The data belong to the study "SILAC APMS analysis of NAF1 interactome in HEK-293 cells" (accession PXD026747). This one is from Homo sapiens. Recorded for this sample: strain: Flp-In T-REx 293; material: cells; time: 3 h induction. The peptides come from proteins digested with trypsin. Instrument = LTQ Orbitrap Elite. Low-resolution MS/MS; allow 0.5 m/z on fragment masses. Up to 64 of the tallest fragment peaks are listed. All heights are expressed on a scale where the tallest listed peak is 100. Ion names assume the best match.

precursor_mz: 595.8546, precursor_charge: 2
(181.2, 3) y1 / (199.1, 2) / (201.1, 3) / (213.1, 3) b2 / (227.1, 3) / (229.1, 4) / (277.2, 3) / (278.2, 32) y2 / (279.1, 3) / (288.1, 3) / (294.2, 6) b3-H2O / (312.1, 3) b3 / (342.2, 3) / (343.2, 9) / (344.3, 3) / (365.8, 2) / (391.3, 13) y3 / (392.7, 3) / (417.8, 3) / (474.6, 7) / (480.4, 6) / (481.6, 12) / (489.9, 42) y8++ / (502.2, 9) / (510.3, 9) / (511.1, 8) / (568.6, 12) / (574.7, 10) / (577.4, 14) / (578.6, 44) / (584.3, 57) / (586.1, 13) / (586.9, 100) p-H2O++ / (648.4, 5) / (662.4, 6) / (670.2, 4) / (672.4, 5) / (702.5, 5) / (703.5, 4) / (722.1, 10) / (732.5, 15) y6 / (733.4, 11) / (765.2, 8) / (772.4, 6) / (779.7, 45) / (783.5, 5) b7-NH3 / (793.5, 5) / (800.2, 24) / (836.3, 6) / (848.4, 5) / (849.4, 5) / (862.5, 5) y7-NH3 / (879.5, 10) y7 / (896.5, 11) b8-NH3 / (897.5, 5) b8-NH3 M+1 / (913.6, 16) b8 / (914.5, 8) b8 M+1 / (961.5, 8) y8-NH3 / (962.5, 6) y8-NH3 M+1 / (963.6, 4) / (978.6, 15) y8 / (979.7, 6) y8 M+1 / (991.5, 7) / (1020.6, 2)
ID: IVVM(+15.99)NNLLPR(+6.02)
Conf.: 99%
Mods: oxidation on M4 and a heavy SILAC label on R10
Monoisotopic mass: 1189.6948 Da
Mass error: -0.2 ppm
Share of listed intensity explained: 43%
Backbone bonds with an ion: 6 of 9
Observed mass: 1189.695 Da
Residues the ladder does not order: I1-V2, N5-L7